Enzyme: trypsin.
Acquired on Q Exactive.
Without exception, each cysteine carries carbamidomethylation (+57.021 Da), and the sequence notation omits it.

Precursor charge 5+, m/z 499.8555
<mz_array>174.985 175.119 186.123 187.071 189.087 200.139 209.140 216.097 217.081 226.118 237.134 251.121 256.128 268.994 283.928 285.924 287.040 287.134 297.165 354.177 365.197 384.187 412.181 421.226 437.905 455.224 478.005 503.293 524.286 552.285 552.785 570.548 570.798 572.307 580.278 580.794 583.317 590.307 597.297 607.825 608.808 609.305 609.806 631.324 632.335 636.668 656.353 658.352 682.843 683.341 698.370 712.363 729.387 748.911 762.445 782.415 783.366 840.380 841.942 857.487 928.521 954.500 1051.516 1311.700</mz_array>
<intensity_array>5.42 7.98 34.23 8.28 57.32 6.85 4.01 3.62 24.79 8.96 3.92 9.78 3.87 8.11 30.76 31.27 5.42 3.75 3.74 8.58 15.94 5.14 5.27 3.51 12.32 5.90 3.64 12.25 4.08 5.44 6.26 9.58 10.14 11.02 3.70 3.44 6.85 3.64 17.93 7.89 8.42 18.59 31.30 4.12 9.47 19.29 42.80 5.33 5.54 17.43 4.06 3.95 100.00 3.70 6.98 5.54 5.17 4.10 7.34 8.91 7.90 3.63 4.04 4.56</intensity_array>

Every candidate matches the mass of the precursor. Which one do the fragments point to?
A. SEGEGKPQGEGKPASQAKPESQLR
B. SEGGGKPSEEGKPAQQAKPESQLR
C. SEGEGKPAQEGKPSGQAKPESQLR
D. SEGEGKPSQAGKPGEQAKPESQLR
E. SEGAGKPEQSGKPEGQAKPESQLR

Candidate A: SEGEGKPQGEGKPASQAKPESQLR.

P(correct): 99%
Annotation: 175.119 (y1), 186.123 (internal GK), 187.071 (internal EG), 189.087 (a2), 200.139 (internal AK), 216.097 (internal SQ), 217.081 (b2), 226.118 (internal PQ), 256.128 (internal PAS), 287.134 (internal ASQ), 365.197 (y6^2), 384.187 (internal PASQ), 412.181 (internal PQGE), 437.905 (y12^3), 455.224 (internal PASQA), 503.293 (y4), 572.307 (y10^2), 583.317 (internal PASQAK), 597.297 (internal PQGEGK), 607.825 (y11^2), 632.335 (y5), 636.668 (y18^3), 656.353 (y12^2), 698.370 (y20^3), 712.363 (y6-17), 729.387 (y6), 748.911 (y14^2), 841.942 (y16^2), 857.487 (y7), 928.521 (y8), 954.500 (y18^2), 1311.700 (y12)